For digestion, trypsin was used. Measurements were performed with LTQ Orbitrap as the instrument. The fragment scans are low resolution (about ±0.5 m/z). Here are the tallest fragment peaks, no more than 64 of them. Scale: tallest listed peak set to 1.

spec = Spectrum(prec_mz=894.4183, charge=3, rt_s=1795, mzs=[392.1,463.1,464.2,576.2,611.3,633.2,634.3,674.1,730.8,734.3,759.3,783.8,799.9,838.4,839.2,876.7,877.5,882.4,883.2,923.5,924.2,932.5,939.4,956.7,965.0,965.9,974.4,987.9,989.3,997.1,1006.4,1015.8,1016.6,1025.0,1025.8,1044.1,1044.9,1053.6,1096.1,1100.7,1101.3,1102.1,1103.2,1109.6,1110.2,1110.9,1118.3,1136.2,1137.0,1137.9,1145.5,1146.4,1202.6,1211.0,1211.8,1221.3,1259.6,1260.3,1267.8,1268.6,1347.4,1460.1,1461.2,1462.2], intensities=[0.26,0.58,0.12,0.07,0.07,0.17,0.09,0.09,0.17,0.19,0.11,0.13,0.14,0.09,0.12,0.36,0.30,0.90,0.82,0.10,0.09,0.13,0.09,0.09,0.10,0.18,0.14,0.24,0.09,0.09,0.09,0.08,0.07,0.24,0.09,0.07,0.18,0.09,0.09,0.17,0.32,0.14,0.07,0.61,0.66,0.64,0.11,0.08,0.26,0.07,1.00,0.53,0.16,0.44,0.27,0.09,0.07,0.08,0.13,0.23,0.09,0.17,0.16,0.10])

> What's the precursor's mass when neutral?
M = (m/z − 1.00728) × 3 = 2680.233 Da.

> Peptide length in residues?
Number of residues: 25.

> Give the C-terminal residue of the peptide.
Lysine (K)

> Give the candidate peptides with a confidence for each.
EWMDQQGLDMLLGGTNSATGLAMNK (confidence 99%)

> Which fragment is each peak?
392.1 -> y3; 463.1 -> y4; 464.2 -> y4 13C; 576.2 -> y5; 611.3 -> y13++; 633.2 -> y6; 634.3 -> y6 13C; 730.8 -> b12++; 734.3 -> y7; 759.3 -> b13++; 838.4 -> b15++ or y17-H2O++; 923.5 -> y19-H2O++; 932.5 -> y19++; 939.4 -> b17++; 974.4 -> b18++; 1006.4 -> y10; 1015.8 -> b19-H2O++; 1025.0 -> b19++; 1053.6 -> b20++; 1110.2 -> b21++; 1118.3 -> y22++; 1145.5 -> b22++; 1211.0 -> b23++; 1347.4 -> b11

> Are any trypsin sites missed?
No missed sites.